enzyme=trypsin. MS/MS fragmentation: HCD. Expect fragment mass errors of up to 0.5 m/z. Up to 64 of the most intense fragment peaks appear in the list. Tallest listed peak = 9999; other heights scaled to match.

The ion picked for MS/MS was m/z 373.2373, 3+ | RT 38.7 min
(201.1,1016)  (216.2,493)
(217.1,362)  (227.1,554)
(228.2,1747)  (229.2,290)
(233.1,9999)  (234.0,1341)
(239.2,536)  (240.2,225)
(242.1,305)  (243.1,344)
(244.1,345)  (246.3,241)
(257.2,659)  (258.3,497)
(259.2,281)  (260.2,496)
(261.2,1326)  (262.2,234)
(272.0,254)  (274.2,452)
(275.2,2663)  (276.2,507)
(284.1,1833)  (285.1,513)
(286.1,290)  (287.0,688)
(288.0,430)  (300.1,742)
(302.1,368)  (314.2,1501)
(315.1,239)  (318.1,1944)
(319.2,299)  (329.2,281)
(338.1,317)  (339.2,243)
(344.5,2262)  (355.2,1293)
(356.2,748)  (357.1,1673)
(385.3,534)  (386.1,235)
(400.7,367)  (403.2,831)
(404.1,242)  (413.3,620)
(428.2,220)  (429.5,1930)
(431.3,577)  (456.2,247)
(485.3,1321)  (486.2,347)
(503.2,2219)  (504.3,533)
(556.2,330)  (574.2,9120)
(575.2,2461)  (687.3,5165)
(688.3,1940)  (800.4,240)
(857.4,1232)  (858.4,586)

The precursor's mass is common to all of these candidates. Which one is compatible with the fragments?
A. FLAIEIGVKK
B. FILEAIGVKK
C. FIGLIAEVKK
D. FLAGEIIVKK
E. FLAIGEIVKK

Candidate C.

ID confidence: 99%
Identified fragments:
  233.1 a2
  574.2 y5
  687.3 y6
  275.2 y2
  575.2 y5+i
  344.5 y6²⁺
  503.2 y4
  318.1 b3
  688.3 y6+i
  429.5 y8²⁺
  357.1 y3-NH3
  261.2 b2
  857.4 y8
  403.2 a4
  300.1 b3-H2O
  858.4 y8+i
  431.3 b4
  504.3 y4+i
  400.7 y7²⁺
  800.4 y7